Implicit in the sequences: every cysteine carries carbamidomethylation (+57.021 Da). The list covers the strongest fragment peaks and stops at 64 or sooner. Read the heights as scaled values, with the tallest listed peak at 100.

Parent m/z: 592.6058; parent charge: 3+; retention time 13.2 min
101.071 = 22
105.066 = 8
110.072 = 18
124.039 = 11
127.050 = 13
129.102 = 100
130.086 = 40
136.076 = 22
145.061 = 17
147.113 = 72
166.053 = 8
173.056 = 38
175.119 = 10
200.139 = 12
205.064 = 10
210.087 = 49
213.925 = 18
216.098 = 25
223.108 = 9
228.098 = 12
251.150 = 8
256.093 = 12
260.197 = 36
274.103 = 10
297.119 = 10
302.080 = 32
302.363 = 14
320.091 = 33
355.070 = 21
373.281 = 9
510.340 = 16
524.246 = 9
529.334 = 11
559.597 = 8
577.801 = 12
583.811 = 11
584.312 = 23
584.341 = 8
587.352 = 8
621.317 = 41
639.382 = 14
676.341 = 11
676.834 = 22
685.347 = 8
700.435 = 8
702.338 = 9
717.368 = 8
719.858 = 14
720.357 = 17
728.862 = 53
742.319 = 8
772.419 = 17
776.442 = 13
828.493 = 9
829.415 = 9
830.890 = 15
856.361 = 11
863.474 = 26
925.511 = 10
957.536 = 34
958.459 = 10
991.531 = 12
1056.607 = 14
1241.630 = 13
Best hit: N[Deamidated]GM[Oxidation]SQSYQSHEHLIK - 99%
PTMs: deamidation on N1 and oxidation on M3 | Elemental formula: C74H114N22O27S | Calculated mass: 1774.7944 Da | Precursor mass error: +0.6 ppm | Cleavages seen: 14 of 14 | From protein: Putative outer membrane lipoprotein (lpg1026, Q5ZWQ9) | Location: 58-72 | Species: Legionella pneumophila | Order not shown by the fragments: none
Annotated peaks:
129.102	y1-H2O
147.113	y1
728.862	y12 2+
621.317	y10 2+
130.086	y1-NH3
173.056	b2
260.197	y2
320.091	b3
302.080	b3-H2O
863.474	y7
216.098	int(SQ)
676.834	y11-NH3 2+
101.071	immonium Q
136.076	immonium Y
110.072	immonium H
145.061	a2
720.357	y12-H2O 2+ isotope
510.340	y4
830.890	y14 2+
719.858	y12-H2O 2+
639.382	y5
776.442	y6
1241.630	y10
256.093	b3-CH4SO
991.531	y8
577.801	y9 2+
676.341	y11-H2O 2+
205.064	int(GM[Oxidation])
373.281	y3
685.347	y11 2+
251.150	int(HL)

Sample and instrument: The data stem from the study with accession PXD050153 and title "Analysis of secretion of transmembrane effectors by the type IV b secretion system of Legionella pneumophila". The material is from Legionella pneumophila. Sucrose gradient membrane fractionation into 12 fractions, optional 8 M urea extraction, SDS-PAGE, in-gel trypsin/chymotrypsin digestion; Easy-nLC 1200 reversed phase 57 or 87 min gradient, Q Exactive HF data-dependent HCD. Proteolysis was carried out with trypsin. Fragmentation by HCD.